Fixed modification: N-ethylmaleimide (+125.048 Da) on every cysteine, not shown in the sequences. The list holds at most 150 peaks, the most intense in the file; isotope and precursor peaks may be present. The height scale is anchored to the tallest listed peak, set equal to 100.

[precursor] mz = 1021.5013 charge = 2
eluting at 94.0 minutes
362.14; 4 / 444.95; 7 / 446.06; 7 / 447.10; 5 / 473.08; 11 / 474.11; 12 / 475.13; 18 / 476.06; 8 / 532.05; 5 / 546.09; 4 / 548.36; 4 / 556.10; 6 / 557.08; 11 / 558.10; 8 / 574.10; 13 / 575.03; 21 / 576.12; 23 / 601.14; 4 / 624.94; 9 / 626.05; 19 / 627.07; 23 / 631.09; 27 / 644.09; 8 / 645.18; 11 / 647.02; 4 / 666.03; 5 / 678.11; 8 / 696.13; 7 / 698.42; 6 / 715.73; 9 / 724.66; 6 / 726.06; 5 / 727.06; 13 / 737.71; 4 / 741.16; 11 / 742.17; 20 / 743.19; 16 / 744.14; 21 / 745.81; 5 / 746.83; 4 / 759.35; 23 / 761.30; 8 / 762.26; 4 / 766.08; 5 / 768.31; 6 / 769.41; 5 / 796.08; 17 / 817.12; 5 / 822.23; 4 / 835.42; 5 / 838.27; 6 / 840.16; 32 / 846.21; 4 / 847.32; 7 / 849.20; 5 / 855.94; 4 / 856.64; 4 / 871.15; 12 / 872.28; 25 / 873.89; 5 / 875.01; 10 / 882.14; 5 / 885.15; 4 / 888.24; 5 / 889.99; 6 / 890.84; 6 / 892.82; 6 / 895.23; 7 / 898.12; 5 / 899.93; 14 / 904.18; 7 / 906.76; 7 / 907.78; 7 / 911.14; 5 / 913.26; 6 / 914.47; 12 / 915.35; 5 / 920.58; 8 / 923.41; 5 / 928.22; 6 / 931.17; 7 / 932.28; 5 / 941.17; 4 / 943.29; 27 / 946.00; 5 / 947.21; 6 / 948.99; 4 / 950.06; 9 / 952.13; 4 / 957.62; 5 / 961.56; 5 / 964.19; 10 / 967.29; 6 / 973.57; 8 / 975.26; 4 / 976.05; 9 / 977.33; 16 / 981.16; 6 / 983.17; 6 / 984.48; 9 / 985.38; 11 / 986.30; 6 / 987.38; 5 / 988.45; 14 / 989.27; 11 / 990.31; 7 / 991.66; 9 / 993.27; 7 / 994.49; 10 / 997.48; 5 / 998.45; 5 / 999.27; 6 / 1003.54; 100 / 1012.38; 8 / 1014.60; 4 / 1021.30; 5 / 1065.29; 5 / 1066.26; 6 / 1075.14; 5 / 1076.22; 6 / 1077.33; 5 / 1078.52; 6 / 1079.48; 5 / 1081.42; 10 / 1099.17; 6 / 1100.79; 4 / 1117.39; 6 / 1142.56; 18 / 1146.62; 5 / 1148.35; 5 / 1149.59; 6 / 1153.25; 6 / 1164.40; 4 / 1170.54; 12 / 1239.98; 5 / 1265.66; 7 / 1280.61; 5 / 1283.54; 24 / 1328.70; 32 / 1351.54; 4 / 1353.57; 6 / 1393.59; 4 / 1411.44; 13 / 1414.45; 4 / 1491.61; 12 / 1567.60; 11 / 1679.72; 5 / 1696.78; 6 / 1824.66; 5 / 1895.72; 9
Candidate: SFQSTYWQAAIQGVEQAK [high]
Modifications: none
Theoretical neutral mass: 2040.9905 Da
Explained intensity: 29%
Bond coverage: 13 of 17
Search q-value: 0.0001
Order not shown by the fragments: S1-Q3, S4-T5, Q8-A9
Interpreted peaks: y4 (475.13) | y5 (574.10) | y6 (631.09) | y7 (759.35) | y8 (872.28) | y9 (943.29) | y11 (1142.56) | y12 (1328.70) | y13 (1491.61) | y15^2 (840.16) | b9 (1099.17) | b10 (1170.54) | b11 (1283.54) | b12 (1411.44) | b14 (1567.60) | b15 (1696.78) | b16 (1824.66) | b17 (1895.72) | y5-H2O (556.10) | y5-NH3 (557.08) | y7-H2O (741.16) | y7-NH3 (742.17) | b6-H2O (696.13) | b7-H2O (882.14) | b9-H2O (1081.42) | b10-NH3 (1153.25) | b12-H2O (1393.59) | p-H2O^2 (1012.38)

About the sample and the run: Proteolytic enzyme: trypsin. Acquisition details: instrument Orbitrap Fusion Lumos, fragmentation CID. Fragment tolerance: 0.5 m/z.